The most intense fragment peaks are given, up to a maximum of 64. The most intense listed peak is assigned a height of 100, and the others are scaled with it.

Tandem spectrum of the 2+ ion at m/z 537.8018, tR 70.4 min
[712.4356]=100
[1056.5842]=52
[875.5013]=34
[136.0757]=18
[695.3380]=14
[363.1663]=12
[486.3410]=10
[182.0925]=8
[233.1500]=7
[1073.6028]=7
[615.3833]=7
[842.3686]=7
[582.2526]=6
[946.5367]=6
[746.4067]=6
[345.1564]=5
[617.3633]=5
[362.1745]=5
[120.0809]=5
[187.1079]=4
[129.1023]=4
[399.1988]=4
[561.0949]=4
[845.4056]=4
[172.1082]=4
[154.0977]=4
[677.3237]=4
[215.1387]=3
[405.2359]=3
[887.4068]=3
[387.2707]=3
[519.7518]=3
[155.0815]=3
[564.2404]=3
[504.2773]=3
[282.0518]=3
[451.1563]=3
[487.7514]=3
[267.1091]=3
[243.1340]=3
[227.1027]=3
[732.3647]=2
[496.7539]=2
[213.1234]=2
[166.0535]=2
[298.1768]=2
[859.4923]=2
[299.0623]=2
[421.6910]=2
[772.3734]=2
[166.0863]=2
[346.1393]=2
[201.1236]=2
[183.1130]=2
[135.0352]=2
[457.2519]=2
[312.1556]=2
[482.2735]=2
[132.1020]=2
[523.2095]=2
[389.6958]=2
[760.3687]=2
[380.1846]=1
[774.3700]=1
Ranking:
#1 QAYPEVRIV | 99%
PTMs: none
Calculated monoisotopic mass: 1073.5869 Da
Precursor error: +2.0 ppm
Cleavages seen: 6 of 8
Species: Homo sapiens
Precursor neutral mass: 1073.589 Da
Order not fixed by the main ion series: R7-V9
Interpreted peaks: 387.2707 [y3+], 486.3410 [y4+], 615.3833 [y5+], 712.4356 [y6+], 875.5013 [y7+], 946.5367 [y8+], 363.1663 [b3+], 182.0925 [b2-H2O+], 345.1564 [b3-H2O+], 346.1393 [b3-NH3+], 172.1082 [a2+], 227.1027 [internal PE], 482.2735 [internal PEVR], 136.0757 [immonium Y]

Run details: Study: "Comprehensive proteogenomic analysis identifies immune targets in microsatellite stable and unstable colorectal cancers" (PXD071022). Source species: Homo sapiens. No protease step here; the peptides were measured undigested. Acquisition was done on Orbitrap Ascend.